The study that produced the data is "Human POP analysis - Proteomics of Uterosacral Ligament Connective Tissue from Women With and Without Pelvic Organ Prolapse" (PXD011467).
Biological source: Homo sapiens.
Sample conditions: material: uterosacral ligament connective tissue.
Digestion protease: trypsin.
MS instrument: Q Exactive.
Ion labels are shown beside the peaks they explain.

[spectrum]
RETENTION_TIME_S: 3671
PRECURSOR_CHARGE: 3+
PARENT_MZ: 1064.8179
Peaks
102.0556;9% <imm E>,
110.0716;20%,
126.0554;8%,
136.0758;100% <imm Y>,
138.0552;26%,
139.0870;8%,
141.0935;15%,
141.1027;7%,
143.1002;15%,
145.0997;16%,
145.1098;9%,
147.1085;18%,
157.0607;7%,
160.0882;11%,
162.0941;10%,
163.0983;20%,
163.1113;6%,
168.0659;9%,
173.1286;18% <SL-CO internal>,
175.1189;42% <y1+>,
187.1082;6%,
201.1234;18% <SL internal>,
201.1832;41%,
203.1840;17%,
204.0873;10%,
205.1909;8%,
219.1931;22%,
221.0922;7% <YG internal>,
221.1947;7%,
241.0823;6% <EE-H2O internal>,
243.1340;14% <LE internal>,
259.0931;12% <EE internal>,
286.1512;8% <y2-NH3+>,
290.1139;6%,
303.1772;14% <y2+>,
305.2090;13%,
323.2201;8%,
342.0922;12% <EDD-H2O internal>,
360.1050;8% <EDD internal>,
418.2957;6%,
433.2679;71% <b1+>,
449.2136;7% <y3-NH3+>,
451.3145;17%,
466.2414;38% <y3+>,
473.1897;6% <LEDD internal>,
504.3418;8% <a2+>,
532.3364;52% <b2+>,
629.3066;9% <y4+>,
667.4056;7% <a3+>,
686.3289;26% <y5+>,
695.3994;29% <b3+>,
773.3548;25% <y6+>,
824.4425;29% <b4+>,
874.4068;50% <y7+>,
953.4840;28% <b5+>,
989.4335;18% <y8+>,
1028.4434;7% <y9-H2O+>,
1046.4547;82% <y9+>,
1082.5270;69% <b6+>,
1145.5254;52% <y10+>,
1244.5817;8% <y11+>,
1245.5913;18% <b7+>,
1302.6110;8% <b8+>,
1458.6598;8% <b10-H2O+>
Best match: (itraq8)-QVYEEEYGSSLEDDVVGDTSGYYQR (0.99)
Modifications: an iTRAQ 8-plex tag on the N-terminus; Chemical formula: C131[13C]7H202N33[15N]O53; Calculated monoisotopic mass: 3191.4362 Da; Share of listed intensity explained: 71%; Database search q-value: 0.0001; Neutral mass: 3191.432 Da